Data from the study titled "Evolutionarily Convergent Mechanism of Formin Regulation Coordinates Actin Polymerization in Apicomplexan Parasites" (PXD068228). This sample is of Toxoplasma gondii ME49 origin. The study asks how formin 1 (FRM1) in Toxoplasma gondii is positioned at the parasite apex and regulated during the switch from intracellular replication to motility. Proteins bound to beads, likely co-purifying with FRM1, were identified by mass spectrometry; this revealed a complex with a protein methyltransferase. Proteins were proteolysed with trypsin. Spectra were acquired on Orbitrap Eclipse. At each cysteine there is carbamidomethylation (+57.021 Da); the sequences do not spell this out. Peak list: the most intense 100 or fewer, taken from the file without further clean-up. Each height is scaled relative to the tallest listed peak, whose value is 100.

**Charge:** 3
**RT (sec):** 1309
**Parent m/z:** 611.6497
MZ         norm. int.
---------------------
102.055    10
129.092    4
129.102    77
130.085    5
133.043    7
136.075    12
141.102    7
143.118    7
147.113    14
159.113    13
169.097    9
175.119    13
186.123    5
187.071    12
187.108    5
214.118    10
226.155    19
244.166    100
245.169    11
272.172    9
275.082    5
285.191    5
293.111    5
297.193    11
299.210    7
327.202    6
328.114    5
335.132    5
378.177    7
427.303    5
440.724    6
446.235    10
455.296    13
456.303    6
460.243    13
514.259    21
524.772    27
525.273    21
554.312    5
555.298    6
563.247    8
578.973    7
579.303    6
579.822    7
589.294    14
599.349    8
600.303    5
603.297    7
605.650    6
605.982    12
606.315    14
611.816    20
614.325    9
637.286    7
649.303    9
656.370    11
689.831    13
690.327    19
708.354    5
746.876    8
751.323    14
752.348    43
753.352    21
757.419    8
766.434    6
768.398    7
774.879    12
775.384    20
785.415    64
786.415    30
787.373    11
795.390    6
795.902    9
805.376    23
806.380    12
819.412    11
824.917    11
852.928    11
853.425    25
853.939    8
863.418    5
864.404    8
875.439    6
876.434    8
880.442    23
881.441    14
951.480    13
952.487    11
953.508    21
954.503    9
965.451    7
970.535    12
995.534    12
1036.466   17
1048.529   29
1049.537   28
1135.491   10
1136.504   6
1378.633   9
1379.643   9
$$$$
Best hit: KGVGIGSGEPAKYESEPK
Confidence: very strong, 99%
Mass error: -2.4 ppm
From protein: SWI2/SNF2 Brahma-like putative (TGME49_320300, A0A125YUI6)
Location: 1358-1375
Organism: Toxoplasma gondii
Precursor neutral mass: 1831.927 Da
Order taken from the database: G4-I5, G6-S7
Fragment matches:
- 102.06: Imm-E
- 129.10: y_1-H2O
- 130.09: y_1-NH3
- 136.08: Imm-Y
- 147.11: y_1
- 169.10: b_2-NH3
- 186.12: b_2
- 187.07: int GE
- 187.11: y_3(2+)
- 214.12: int GVG
- 226.16: y_2-H2O
- 244.17: y_2
- 245.17: y_2 isotope
- 285.19: b_3
- 293.11: int YE
- 297.19: int PAK
- 327.20: int GVGI
- 427.30: a_5
- 440.72: y_7(2+)
- 455.30: b_5
- 456.30: b_5 isotope
- 460.24: y_4
- 524.77: y_9(2+)
- 525.27: y_9(2+) isotope
- 589.29: y_5
- 599.35: b_7
- 605.65: prec-H2O(3+)
- 605.98: prec-NH3(3+)
- 606.32: prec-NH3(3+) isotope
- 614.33: b_13-NH3(2+)
- 656.37: b_8
- 689.83: y_13(2+)
- 690.33: y_13(2+) isotope
- 752.35: y_6
- 753.35: y_6 isotope
- 757.42: a_9
- 768.40: b_9-NH3
- 774.88: y_15(2+)
- 775.38: y_15(2+) isotope
- 785.42: b_9
- 786.42: b_9 isotope
- 795.39: b_16(2+)
- 852.93: y_17(2+)
- 863.42: y_7-NH3
- 880.44: y_7
- 881.44: y_7 isotope
- 951.48: y_8
- 952.49: y_8 isotope
- 953.51: b_11
- 954.50: b_11 isotope
- 1048.53: y_9
- 1049.54: y_9 isotope
- 1378.63: y_13
- 1379.64: y_13 isotope